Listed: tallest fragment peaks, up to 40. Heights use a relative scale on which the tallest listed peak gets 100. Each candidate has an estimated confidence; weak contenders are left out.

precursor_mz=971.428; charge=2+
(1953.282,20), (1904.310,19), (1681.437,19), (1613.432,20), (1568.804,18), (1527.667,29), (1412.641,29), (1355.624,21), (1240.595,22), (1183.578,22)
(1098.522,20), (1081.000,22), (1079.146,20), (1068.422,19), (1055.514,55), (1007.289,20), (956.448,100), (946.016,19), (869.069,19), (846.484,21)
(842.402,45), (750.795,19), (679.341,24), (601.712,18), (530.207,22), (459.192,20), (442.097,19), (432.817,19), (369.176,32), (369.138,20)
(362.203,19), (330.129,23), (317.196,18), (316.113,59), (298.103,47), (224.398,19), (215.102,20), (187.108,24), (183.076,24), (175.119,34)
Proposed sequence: EADVDGDGQVNYEEFVR
Conf.: 0.99
Molecular formula: C82H120N22O33 | Calculated mass: 1940.8388 Da | Intensity explained: 57% | Bonds covered: 11 of 16 | Protein: Calmodulin (P04352) | Position in protein: 131-147 | Species: Chlamydomonas reinhardtii
Fragment matches: 175.119 -> y1, 183.076 -> b2-H2O, 187.108 -> internal-DV-CO, 215.102 -> internal-DV, 298.103 -> b3-H2O, 316.113 -> b3, 330.129 -> internal-DVD, 530.207 -> b5, 679.341 -> y5, 842.402 -> y6, 956.448 -> y7, 1055.514 -> y8, 1183.578 -> y9, 1240.595 -> y10, 1355.624 -> y11, 1412.641 -> y12, 1527.667 -> y13

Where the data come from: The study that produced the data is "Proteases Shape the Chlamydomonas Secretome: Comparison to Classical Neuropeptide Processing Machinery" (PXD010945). The specimen is from Chlamydomonas reinhardtii. Recorded for this sample: material: soluble secretome of mating gametes; extract: SDS-PAGE gel slice, tryptic digest. Enzymatic digestion was performed using trypsin. Acquisition instrument: Orbitrap Fusion.